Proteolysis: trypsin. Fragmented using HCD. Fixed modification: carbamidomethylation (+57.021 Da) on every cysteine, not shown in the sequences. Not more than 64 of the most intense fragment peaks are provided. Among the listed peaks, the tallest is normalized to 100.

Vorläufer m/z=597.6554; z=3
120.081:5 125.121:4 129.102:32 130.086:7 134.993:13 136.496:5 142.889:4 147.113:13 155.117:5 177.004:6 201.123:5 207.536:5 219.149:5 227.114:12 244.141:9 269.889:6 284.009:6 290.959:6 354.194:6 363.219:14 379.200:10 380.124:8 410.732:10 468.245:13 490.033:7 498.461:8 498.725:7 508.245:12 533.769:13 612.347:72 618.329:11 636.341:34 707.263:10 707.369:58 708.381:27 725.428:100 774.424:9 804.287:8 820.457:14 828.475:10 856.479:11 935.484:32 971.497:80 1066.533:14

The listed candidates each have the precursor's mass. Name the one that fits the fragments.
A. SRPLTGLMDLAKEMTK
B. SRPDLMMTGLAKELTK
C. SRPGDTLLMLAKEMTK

It's A: SRPLTGLMDLAKEMTK.

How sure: very high
Peaks accounted for:
y1-H2O	129.102
y1-NH3	130.086
y1	147.113
b2-NH3	227.114
b2	244.141
y6++	354.194
b7++	363.219
y3	379.200
y7++	410.732
y8++	468.245
y4	508.245
y9++	533.769
b6	612.347
y5-H2O	618.329
y5	636.341
y6	707.369
b7	725.428
y14++	774.424
y7	820.457
a8	828.475
b8	856.479
y8	935.484
b9	971.497
y9	1066.533